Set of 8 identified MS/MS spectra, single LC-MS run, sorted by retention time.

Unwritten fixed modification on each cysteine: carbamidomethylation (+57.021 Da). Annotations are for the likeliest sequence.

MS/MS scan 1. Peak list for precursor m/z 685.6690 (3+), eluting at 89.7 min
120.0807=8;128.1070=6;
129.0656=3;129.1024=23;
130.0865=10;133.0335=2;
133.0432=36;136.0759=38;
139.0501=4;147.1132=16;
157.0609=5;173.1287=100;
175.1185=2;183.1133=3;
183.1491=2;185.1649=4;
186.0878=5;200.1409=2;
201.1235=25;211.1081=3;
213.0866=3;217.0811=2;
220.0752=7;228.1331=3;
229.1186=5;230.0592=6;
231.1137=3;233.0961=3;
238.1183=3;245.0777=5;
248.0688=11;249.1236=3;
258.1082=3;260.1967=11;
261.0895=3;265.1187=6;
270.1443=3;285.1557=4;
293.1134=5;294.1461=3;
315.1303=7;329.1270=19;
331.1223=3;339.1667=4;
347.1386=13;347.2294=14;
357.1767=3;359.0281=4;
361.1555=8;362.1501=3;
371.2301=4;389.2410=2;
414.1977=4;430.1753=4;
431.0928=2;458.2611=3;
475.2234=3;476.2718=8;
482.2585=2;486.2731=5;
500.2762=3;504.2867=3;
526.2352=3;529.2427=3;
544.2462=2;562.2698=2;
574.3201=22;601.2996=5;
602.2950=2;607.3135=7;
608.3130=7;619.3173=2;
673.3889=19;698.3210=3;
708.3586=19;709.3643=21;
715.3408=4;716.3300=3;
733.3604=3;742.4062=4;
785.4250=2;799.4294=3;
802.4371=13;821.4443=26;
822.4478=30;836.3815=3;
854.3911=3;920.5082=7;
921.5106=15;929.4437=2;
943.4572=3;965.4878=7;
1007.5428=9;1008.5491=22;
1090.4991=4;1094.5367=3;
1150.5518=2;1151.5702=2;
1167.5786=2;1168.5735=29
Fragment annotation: 147.11 (y1 +K), 260.20 (y2 +I), 389.24 (y3 +E), 574.32 (y5 +GQ), 673.39 (y6 +V), 802.44 (y7 +E), 965.49 (y8 +Y), 1094.54 (y9 +E), 504.29 (b4), 619.32 (b5 +D), 733.36 (b6 +N), 1090.50 (b9 +IDE), 129.10 (y1-H2O), 130.09 (y1-NH3), 371.23 (y3-H2O), 500.28 (y4-NH3), 486.27 (b4-H2O), 601.30 (b5-H2O), 715.34 (b6-H2O), 716.33 (b6-NH3), 943.46 (b8-H2O), 249.12 (a2), 285.16 (int. VGQ), 315.13 (int. GQE), 414.20 (int. EVGQ), 120.08 (F immonium), 136.08 (Y immonium)
Leading candidate: EFKVDNIDEYEVGQEIK
Estimated confidence: confident
Modified residues: none
Matched intensity: 27%
Bond coverage: 11 of 16
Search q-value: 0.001
Order not fixed by the main ion series: E1-V4, I7-D8, G13-Q14

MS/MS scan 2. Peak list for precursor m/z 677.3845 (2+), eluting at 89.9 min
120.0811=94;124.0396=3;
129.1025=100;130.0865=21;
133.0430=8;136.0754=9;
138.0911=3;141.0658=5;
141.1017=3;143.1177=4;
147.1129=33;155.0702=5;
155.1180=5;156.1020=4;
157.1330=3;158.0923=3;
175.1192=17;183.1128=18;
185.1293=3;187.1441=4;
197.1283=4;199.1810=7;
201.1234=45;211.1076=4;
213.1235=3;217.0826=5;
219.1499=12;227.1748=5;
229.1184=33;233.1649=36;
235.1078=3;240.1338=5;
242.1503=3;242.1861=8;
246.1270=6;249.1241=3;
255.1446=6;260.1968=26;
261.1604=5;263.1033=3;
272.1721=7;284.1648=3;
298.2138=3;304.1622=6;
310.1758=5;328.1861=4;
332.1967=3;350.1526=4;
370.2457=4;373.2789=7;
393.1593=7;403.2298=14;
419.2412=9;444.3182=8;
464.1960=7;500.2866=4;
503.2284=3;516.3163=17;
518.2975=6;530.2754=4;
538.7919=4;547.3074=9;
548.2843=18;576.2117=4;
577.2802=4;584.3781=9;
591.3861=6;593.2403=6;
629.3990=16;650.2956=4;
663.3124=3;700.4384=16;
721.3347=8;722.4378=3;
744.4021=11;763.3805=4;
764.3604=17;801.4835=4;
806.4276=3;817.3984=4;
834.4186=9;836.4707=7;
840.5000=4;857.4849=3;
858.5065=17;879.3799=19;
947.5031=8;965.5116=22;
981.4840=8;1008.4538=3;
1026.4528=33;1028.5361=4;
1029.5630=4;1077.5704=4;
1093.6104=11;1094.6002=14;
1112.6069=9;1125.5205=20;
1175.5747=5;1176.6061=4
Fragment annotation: 147.11 (y1 +K), 260.20 (y2 +I), 373.28 (y3 +I), 444.32 (y4 +A), 591.39 (y5 +F), 836.47 (y7 +NM), 965.51 (y8 +E), 1093.61 (y9 +K), 547.31 (y9 2+), 261.16 (b2 +FL), 518.30 (b4 +KE), 763.38 (b6 +NM), 981.48 (b8 +FA), 129.10 (y1-H2O), 130.09 (y1-NH3), 242.19 (y2-H2O), 947.50 (y8-H2O), 500.29 (b4-H2O), 233.16 (a2), 298.21 (int. AII), 332.20 (int. FAI), 350.15 (int. MFA), 393.16 (int. NMF), 464.20 (int. NMFA), 503.23 (int. KENM), 120.08 (F immonium)
Leading candidate: FLKENMFAIIK
Estimated confidence: confident
Modified residues: none
Matched intensity: 43%
Bond coverage: 8 of 10
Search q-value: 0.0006
Order not fixed by the main ion series: F1-L2, N5-M6

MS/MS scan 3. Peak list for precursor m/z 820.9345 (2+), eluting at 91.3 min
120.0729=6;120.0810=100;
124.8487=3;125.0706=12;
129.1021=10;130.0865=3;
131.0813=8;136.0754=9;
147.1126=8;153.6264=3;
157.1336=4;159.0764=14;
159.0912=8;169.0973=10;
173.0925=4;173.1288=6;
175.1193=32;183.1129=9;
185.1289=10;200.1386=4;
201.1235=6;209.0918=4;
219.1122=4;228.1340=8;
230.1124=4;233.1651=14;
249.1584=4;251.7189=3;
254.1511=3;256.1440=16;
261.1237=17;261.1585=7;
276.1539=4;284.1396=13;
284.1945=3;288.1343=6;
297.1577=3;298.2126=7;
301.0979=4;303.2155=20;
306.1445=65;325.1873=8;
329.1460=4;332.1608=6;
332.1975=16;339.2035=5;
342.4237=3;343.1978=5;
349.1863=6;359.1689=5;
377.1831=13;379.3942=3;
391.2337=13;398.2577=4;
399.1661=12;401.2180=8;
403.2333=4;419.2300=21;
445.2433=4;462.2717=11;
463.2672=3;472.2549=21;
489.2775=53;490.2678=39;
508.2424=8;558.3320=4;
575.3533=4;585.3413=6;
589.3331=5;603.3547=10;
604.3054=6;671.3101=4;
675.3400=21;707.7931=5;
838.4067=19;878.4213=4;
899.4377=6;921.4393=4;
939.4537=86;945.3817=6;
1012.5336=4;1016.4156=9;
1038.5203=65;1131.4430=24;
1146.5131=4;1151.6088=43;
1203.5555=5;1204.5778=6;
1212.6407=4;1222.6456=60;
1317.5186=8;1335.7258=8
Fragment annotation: 175.12 (y1 +R), 303.22 (y2 +K), 489.28 (y4 +GE), 604.31 (y5 +D), 675.34 (y6 +A), 838.41 (y7 +Y), 939.45 (y8 +T), 1038.52 (y9 +V), 1151.61 (y10 +L), 1222.65 (y11 +A), 1335.73 (y12 +I), 159.08 (b2 +SA), 306.14 (b3 +F), 419.23 (b4 +I), 490.27 (b5 +A), 603.35 (b6 +L), 921.44 (y8-H2O), 288.13 (b3-H2O), 401.22 (b4-H2O), 472.25 (b5-H2O), 585.34 (b6-H2O), 131.08 (a2), 391.23 (a4), 462.27 (a5), 575.35 (a6), 157.13 (int. IA-CO), 173.13 (int. VT-CO), 183.11 (int. VT-H2O), 185.13 (int. IA), 201.12 (int. VT), 219.11 (int. AF), 233.17 (int. FI-CO), 261.16 (int. FI), 298.21 (int. IAL), 332.20 (int. AFI), 403.23 (int. AFIA), 120.08 (F immonium), 136.08 (Y immonium)
Leading candidate: SAFIALVTYADGEKR
Estimated confidence: confident
Modified residues: none
Matched intensity: 71%
Bond coverage: 12 of 14
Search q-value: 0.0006
Order not fixed by the main ion series: S1-A2, G12-E13

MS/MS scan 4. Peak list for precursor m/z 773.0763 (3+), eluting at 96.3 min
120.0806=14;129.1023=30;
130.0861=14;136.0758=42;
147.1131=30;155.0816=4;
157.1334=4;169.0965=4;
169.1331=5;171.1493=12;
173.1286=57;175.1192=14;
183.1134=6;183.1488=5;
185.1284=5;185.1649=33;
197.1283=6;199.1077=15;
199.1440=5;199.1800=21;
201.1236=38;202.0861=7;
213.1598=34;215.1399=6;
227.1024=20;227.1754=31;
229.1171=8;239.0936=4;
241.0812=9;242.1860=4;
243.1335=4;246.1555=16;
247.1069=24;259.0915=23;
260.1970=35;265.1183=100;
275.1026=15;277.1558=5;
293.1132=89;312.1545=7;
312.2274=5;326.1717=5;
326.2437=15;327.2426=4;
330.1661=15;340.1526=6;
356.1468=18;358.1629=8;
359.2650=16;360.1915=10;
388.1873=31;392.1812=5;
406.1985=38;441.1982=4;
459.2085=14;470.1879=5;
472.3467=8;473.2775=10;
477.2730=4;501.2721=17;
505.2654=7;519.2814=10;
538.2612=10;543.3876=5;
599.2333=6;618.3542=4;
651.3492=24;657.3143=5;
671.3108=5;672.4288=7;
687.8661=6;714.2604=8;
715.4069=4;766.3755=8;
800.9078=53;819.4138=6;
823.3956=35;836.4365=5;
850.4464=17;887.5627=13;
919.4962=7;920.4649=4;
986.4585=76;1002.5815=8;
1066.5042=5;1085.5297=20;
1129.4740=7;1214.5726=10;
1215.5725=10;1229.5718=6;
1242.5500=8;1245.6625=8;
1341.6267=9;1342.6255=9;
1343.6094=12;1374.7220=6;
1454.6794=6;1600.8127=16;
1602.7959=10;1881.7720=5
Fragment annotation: 147.11 (y1 +K), 260.20 (y2 +L), 359.27 (y3 +V), 472.35 (y4 +I), 543.39 (y5 +A), 672.43 (y6 +E), 887.56 (y8 +SK), 1002.58 (y9 +D), 1245.66 (y11 +NE), 1374.72 (y12 +E), 687.87 (y12 2+), 1600.81 (y14 +PE), 800.91 (y14 2+), 850.45 (y15 2+ +V), 293.11 (b2 +EY), 406.20 (b3 +I), 519.28 (b4 +I), 618.35 (b5 +V), 823.40 (b14 2+), 129.10 (y1-H2O), 130.09 (y1-NH3), 242.19 (y2-H2O), 275.10 (b2-H2O), 388.19 (b3-H2O), 501.27 (b4-H2O), 265.12 (a2), 157.13 (int. AI-CO), 169.13 (int. VP-CO), 171.15 (int. VV-CO), 185.13 (int. AI), 185.16 (int. IV-CO), 197.13 (int. VP), 199.11 (int. PE-CO), 199.14 (int. VV), 199.18 (int. II-CO), 213.16 (int. IV), 227.10 (int. PE), 227.18 (int. II), 241.08 (int. EE-H2O), 259.09 (int. EE), 277.16 (int. YI), 312.23 (int. IVV), 326.17 (int. VPE), 326.24 (int. IIV), 356.15 (int. PEE), 470.19 (int. PEEN), 599.23 (int. PEENE), 714.26 (int. PEENED), 136.08 (Y immonium)
Leading candidate: EYIIVVPEENEDSKEAIVLK
Estimated confidence: confident
Modified residues: none
Matched intensity: 62%
Bond coverage: 15 of 19
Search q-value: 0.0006
Order not fixed by the main ion series: E1-Y2, P7-E8, N10-E11, S13-K14

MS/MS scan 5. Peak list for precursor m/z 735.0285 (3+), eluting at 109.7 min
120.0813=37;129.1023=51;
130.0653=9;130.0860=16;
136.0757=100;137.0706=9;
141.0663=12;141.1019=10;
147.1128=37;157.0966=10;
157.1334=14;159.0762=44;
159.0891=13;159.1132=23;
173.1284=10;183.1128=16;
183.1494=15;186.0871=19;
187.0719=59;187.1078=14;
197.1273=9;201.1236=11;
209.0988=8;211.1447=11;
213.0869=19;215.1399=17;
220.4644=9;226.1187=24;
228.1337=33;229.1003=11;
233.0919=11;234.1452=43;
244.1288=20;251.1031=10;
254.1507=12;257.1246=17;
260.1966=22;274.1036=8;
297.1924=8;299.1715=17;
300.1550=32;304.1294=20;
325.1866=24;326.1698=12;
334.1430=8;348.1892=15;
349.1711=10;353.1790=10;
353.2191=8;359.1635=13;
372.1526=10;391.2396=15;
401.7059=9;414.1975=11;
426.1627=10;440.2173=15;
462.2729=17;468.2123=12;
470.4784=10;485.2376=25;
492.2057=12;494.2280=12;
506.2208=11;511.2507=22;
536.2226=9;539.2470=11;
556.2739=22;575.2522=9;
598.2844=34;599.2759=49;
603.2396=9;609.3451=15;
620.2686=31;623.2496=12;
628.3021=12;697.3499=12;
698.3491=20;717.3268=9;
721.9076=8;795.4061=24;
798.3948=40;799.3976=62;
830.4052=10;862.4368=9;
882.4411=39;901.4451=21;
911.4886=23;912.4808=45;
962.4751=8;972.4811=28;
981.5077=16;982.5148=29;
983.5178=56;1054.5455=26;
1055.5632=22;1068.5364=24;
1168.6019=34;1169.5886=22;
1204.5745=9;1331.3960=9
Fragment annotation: 147.11 (y1 +K), 260.20 (y2 +I), 391.24 (y3 +M), 462.27 (y4 +A), 609.35 (y5 +F), 795.41 (y7 +GE), 882.44 (y8 +S), 981.51 (y9 +V), 1068.54 (y10 +S), 244.13 (b2 +DK), 506.22 (b4 +FD), 620.27 (b5 +N), 717.33 (b6 +P), 359.16 (b6 2+), 830.41 (b7 +I), 901.45 (b8 +A), 972.48 (b9 +A), 129.10 (y1-H2O), 130.09 (y1-NH3), 226.12 (b2-H2O), 603.24 (b5-NH3), 1204.57 (b11-H2O), 274.10 (int. SGE), 325.19 (int. NPI), 353.22 (int. PIAA), 440.22 (int. DNPI), 120.08 (F immonium), 136.08 (Y immonium)
Leading candidate: DKFDNPIAAYSVSGEFAMIK
Estimated confidence: confident
Modified residues: none
Matched intensity: 33%
Bond coverage: 16 of 19
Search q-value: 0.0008
Order not fixed by the main ion series: D1-K2, F3-D4, G14-E15

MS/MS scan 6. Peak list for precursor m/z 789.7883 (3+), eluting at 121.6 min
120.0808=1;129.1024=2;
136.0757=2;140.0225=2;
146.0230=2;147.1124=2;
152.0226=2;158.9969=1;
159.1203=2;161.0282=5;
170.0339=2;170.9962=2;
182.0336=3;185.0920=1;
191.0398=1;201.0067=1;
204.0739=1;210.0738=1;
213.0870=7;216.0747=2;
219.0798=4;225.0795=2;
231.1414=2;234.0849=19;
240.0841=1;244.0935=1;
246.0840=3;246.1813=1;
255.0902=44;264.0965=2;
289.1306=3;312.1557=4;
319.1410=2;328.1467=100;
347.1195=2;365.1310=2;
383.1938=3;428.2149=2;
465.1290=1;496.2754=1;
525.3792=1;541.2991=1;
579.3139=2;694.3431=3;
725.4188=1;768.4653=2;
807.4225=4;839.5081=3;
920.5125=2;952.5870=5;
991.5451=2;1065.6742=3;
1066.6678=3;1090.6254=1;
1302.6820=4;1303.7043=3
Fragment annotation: 147.11 (y1 +K), 246.18 (y2 +V), 579.31 (y5 +ADF), 694.34 (y6 +D), 807.42 (y7 +L), 920.51 (y8 +I), 991.55 (y9 +A), 496.28 (y9 2+), 1090.63 (y10 +V), 1302.68 (y12 +PD), 525.38 (b5), 768.47 (b7 +DQ), 839.51 (b8 +A), 952.59 (b9 +L), 1065.67 (b10 +I), 129.10 (y1-H2O), 120.08 (F immonium)
Leading candidate: KVALIDQALIPDVAILDADFVK
Estimated confidence: probable
Modified residues: none
Matched intensity: 14%
Bond coverage: 13 of 21
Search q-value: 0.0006
Order not fixed by the main ion series: K1-I5, D6-Q7, P11-D12, A18-F20

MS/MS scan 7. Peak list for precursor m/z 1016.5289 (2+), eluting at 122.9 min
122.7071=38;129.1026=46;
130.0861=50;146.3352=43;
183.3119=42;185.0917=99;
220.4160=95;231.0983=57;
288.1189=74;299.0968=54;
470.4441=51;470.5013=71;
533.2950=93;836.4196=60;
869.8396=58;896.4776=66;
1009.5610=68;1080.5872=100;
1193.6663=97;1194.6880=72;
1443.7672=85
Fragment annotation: 533.30 (y5), 896.48 (y8 +SYL), 1009.56 (y9 +L), 1080.59 (y10 +A), 1193.67 (y11 +L), 1443.77 (y13 +SY), 129.10 (y1-H2O), 130.09 (y1-NH3), 185.09 (b2-H2O), 231.10 (int. TE), 288.12 (int. TEG)
Leading candidate: TTEGSISYLALSYLTDAVK
Estimated confidence: probable
Modified residues: none
Matched intensity: 59%
Bond coverage: 6 of 18
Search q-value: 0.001
Order not fixed by the main ion series: T1-I6, S7-Y8, S12-L14, T15-K19

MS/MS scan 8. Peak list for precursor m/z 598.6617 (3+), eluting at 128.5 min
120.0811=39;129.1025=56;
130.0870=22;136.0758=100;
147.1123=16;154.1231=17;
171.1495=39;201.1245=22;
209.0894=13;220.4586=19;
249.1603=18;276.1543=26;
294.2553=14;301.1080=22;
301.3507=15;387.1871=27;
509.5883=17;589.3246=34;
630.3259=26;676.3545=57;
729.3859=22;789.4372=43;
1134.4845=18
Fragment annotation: 147.11 (y1 +K), 276.15 (y2 +E), 589.32 (y5 +AIE), 676.35 (y6 +S), 789.44 (y7 +L), 630.33 (b6), 729.39 (b7 +V), 129.10 (y1-H2O), 130.09 (y1-NH3), 387.19 (y3-H2O), 201.12 (int. LS), 120.08 (F immonium), 136.08 (Y immonium)
Leading candidate: APLSNFVYLLSAIEEK
Estimated confidence: probable
Modified residues: none
Matched intensity: 72%
Bond coverage: 7 of 15
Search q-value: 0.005
Order not fixed by the main ion series: A1-F6, Y8-L9, A12-E14

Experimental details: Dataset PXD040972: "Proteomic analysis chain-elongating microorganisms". A chain-elongating enrichment culture dominated by Clostridium kluyveri was grown in batch bioreactors with ethanol as the only substrate (or with added acetate or butyrate) to test whether the catabolic stoichiometry shifts, for example to direct ethanol-to-hexanoate conversion. Whole-cell shotgun proteomics compared biomass from the inoculum with samples taken at the start of later metabolic phases of the ethanol-only batch, each injected in technical replicate. The sample: organism: Clostridium kluyveri-dominated enrichment culture; material: cell pellet; medium: mineral medium. Digestion: trypsin. The peptide ions were fragmented by HCD; the mass spectrometer was Q Exactive.